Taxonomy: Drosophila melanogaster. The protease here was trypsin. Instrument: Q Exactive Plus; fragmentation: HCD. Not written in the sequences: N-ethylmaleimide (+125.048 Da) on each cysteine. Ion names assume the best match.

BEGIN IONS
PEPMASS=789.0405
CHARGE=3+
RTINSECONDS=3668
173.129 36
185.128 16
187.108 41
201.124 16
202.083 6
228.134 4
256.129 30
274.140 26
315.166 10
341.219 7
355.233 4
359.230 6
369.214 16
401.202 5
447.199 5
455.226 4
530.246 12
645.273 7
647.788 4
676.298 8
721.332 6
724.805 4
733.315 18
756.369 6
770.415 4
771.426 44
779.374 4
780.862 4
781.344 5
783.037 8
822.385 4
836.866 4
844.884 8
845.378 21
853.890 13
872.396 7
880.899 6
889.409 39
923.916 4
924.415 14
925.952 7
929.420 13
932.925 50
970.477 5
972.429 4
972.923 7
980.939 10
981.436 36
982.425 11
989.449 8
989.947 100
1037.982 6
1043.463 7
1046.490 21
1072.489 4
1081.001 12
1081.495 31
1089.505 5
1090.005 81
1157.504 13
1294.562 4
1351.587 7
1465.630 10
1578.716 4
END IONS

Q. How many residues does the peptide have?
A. 23 residues long.

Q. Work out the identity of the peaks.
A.
ion	m/z
y1	185.128
y3	401.202
y4	530.246
y5	645.273
y8	872.396
y9	929.420
y10	1043.463
y11	1157.504
y12	1294.562
y12++	647.788
y13	1351.587
y13++	676.298
y14	1465.630
y14++	733.315
y15	1578.716
y16++	853.890
y17++	889.409
y18++	932.925
y19++	989.947
y20++	1046.490
y21++	1090.005
b2	187.108
b3	274.140
y14-NH3++	724.805
y15-H2O++	780.862
y15-NH3++	781.344
y16-H2O++	844.884
y16-NH3++	845.378
y17-NH3++	880.899
y18-H2O++	923.916
y18-NH3++	924.415
y19-H2O++	980.939
y19-NH3++	981.436
y20-NH3++	1037.982
y21-H2O++	1081.001
y21-NH3++	1081.495
b3-H2O	256.129
b4-H2O	369.214
precursor-H2O+++	783.037
internal SI-CO	173.129
internal SI	201.124
internal NS	202.083
internal IN	228.134
internal SIN	315.166

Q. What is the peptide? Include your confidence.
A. SVSINSAQLNGHNNGGGLDETDR[+10.0083]
Match confidence: secure